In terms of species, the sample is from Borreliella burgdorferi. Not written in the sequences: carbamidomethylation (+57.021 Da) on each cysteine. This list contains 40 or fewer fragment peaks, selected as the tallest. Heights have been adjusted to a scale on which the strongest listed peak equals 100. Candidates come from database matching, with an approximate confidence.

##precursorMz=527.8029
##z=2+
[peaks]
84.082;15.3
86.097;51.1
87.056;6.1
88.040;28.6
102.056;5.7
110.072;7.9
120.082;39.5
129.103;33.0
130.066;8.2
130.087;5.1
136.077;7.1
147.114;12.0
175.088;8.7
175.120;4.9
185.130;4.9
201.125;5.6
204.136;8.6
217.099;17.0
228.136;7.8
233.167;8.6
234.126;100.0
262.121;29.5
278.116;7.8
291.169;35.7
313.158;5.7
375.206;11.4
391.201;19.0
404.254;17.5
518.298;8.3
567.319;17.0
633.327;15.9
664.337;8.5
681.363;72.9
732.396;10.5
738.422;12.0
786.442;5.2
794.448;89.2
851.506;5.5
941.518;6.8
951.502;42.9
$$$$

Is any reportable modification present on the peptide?
Yep: oxidation on M1.

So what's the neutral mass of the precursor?
With 1.00728 as the proton mass, (m/z − 1.00728) × 2 = 1053.591 Da.

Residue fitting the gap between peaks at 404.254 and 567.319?
Taking the difference yields 163.065, in agreement with tyrosine (Y), residue mass 163.063.

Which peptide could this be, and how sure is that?
M(+15.99)VKLYISGK
P(correct): 99%

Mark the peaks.
ion	m/z
y1+	147.114
y2+	204.136
y3+	291.169
y4+	404.254
y5+	567.319
b3+	375.206
y1-H2O+	129.103
y1-NH3+	130.087
K-NH3 immonium	84.082
L/I immonium	86.097
Y immonium	136.077

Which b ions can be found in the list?
b3.

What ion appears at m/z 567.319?
That's y5+ at m/z 567.319, in other words the last 5 residues (YISGK), charge 1+.